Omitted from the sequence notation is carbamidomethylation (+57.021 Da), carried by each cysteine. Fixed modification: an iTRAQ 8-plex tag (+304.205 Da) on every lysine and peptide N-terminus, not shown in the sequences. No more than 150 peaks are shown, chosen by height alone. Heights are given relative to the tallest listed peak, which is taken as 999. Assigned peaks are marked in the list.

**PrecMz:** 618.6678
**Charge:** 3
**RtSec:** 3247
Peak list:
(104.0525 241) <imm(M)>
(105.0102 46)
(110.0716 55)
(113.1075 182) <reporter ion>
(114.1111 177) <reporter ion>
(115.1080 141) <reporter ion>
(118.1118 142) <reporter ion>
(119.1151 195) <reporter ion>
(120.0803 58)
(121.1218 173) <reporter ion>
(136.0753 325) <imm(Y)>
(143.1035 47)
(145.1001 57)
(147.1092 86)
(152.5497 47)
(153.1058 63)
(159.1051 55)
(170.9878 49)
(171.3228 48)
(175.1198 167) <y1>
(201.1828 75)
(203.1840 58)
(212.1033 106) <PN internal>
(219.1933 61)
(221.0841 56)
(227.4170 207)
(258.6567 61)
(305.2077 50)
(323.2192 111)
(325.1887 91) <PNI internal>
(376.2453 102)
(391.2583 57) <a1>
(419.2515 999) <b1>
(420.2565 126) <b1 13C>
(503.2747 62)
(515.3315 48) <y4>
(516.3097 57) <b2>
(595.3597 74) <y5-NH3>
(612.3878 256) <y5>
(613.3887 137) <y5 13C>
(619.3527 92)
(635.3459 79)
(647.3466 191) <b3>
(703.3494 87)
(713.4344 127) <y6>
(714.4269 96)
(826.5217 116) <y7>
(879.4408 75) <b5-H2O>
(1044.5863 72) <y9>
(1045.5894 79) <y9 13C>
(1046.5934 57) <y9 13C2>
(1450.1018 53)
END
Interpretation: NPMYSMITPNILR
Reliability: 99%
Modified residues: only the fixed ones
Calculated mass: 1852.9846 Da
Intensity explained: 70%
Observed mass: 1852.982 Da
Termini: one end was not made by the enzyme
Stretches of unproven order: S5-M6, N10-L12

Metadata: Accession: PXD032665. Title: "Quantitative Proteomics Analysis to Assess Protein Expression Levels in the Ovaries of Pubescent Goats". Species sampled: Capra hircus. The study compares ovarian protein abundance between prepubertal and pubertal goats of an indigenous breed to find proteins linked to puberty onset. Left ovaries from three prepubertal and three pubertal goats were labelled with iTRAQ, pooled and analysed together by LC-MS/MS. Conditions of this sample: strain: Anhui white goat; material: ovary; itraq mix: prepubertal and pubertal ovaries. Enzyme: trypsin. The mass spectrometer used for acquisition was Q Exactive HF.